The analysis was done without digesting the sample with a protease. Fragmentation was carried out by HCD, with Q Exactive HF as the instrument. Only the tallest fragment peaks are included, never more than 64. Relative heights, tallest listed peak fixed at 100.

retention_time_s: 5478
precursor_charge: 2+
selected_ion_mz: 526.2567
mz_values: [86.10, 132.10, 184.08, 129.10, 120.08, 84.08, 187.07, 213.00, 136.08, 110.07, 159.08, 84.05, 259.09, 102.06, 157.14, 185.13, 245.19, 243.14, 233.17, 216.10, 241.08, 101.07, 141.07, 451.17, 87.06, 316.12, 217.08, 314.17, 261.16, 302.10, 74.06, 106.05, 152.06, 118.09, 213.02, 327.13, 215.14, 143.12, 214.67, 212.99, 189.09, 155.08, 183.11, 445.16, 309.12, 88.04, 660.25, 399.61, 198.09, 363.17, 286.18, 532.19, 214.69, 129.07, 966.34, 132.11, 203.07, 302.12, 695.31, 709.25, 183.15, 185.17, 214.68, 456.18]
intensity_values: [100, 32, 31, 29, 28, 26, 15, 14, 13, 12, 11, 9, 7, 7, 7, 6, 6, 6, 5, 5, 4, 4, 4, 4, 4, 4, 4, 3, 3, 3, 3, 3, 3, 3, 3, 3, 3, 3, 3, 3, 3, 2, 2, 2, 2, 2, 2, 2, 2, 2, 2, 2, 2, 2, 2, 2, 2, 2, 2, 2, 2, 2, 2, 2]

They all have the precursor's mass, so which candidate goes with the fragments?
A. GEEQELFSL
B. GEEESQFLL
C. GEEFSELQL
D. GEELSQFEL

The answer is B.

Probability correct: 99%
Annotated peaks:
y1: 132.10
y2: 245.19
b2: 187.07
b3: 316.12
b4: 445.16
b5: 532.19
b6: 660.25
a2: 159.08
int(ES-CO): 189.09
int(SQ-H2O): 198.09
int(SQ): 216.10
int(ES): 217.08
int(FL-CO): 233.17
int(EE-H2O): 241.08
int(EE): 259.09
int(FL): 261.16
int(SQF): 363.17
immonium E-H2O: 84.05
immonium L/I: 86.10
immonium Q: 101.07
immonium E: 102.06
immonium F: 120.08